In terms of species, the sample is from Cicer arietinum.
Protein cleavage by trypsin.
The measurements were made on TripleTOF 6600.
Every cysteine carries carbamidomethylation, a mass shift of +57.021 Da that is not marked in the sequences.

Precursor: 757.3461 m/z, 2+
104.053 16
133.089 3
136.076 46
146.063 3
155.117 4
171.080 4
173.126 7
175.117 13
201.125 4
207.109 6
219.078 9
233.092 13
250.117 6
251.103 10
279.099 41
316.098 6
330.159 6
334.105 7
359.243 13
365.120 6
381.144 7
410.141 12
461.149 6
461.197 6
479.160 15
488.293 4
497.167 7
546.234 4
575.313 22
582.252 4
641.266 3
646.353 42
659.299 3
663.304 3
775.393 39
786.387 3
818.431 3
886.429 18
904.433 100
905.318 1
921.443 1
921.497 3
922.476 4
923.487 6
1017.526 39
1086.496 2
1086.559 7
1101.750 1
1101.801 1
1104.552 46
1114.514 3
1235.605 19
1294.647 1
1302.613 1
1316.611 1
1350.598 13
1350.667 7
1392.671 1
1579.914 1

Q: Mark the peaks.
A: 175.117 -> y(1)+, 359.243 -> y(3)+, 575.313 -> y(5)+, 646.353 -> y(6)+, 775.393 -> y(7)+, 904.433 -> y(8)+, 1017.526 -> y(9)+, 1104.552 -> y(10)+, 1235.605 -> y(11)+, 1350.598 -> y(12)+, 279.099 -> b(2)+, 410.141 -> b(3)+, 497.167 -> b(4)+, 886.429 -> y(8)-H2O+, 1086.559 -> y(10)-H2O+, 479.160 -> b(4)-H2O+, 251.103 -> a(2)+, 201.125 -> internal SI, 219.078 -> internal MS, 316.098 -> internal DMS-H2O, 334.105 -> internal DMS, 104.053 -> imm(M), 136.076 -> imm(Y)

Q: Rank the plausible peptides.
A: YDMSIEEASELAR [confident]

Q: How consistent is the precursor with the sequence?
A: The theoretical m/z is 757.3456, which gives an error of +0.7 ppm.